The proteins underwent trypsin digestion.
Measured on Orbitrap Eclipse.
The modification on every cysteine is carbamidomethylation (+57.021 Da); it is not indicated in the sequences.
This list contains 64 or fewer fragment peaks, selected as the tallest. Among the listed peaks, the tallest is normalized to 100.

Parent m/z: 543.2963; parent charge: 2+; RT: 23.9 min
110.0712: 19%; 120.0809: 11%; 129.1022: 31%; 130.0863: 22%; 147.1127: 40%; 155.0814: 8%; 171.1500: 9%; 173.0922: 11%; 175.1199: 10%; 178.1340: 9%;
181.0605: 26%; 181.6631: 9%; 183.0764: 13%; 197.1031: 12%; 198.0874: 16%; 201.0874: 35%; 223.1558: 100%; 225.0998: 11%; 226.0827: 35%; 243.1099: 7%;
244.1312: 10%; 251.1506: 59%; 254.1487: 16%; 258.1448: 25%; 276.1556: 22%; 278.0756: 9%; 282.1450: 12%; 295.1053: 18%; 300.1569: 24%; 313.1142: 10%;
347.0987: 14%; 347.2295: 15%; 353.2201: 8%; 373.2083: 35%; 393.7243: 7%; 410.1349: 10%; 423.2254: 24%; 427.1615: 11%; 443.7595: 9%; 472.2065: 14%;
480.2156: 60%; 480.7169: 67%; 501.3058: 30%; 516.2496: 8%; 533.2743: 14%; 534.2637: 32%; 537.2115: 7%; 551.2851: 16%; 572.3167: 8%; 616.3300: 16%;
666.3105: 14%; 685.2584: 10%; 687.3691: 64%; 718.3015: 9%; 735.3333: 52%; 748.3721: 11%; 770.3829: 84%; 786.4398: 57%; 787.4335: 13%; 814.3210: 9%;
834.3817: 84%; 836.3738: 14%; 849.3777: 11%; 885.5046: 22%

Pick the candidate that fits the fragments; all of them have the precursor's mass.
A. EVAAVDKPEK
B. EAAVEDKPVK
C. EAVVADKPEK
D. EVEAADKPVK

C
Matching b and y ions: 8 for A, 3 for B, 11 for C and 1 for D.

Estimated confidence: 0.99
Fragment matches:
  129.1022 y1-H2O
  130.0863 y1-NH3
  147.1127 y1
  173.0922 a2
  183.0764 b2-H2O
  201.0874 b2
  258.1448 y2-H2O
  276.1556 y2
  282.1450 b3-H2O
  300.1569 b3
  373.2083 y3
  393.7243 y7(2+)
  501.3058 y4
  616.3300 y5
  687.3691 y6
  786.4398 y7
  885.5046 y8